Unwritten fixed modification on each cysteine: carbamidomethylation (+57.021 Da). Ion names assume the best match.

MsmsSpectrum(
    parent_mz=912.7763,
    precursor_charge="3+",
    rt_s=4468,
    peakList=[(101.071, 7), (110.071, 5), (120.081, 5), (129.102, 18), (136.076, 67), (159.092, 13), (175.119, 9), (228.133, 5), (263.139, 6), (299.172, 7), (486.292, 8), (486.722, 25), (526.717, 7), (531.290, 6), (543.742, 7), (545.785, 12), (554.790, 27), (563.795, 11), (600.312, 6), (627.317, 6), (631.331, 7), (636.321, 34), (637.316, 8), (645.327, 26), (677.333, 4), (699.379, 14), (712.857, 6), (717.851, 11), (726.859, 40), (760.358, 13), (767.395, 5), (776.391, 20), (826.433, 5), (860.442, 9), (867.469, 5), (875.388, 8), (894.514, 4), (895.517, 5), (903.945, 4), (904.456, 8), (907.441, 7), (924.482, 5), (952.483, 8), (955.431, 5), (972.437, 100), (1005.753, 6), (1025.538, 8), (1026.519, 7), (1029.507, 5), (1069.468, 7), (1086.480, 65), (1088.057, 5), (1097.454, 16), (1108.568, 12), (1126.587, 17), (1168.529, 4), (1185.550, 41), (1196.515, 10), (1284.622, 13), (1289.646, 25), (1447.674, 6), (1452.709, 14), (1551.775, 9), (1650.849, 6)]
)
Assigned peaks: 175.119 -> y1 +R; 531.290 -> y4 +ENL; 760.358 -> y6 +ND; 875.388 -> y7 +D; 972.437 -> y8 +P; 486.722 -> y8++; 1086.480 -> y9 +N; 543.742 -> y9++; 1185.550 -> y10 +V; 1284.622 -> y11 +V; 1447.674 -> y12 +Y; 600.312 -> b6; 699.379 -> b7 +V; 867.469 -> b9 +PA; 924.482 -> b10 +G; 1025.538 -> b11 +T; 1126.587 -> b12 +T; 563.795 -> b12++; 1289.646 -> b13 +Y; 645.327 -> b13++; 1452.709 -> b14 +Y; 726.859 -> b14++; 1551.775 -> b15 +V; 776.391 -> b15++; 1650.849 -> b16 +V; 1168.529 -> y10-NH3; 1108.568 -> b12-H2O; 554.790 -> b12-H2O++; 636.321 -> b13-H2O++; 717.851 -> b14-H2O++; 767.395 -> b15-H2O++; 228.133 -> internal NL; 263.139 -> internal YV; 136.076 -> Imm-Y
Top candidate: SGDALRVPAGTTYYVVNPDNDENLR
ID confidence: very strong
Lower-ranked matches: none
Chemical formula: C117H182N34O42; Calculated mass: 2735.3151 Da; Precursor mass error: -2.9 ppm; Matched intensity: 75%; Cleavages seen: 15 of 24; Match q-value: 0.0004; Precursor neutral mass: 2735.307 Da; Order not fixed by the main ion series: S1-R6, P8-A9, N20-D21, E22-L24

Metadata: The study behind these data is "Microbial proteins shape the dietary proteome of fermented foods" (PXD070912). The sample: material: tempeh; extract: SDS lysate, S-Trap tryptic peptides. The proteins had been digested by trypsin. The measurements used Orbitrap Exploris 480 as the mass spectrometer and HCD for fragmentation.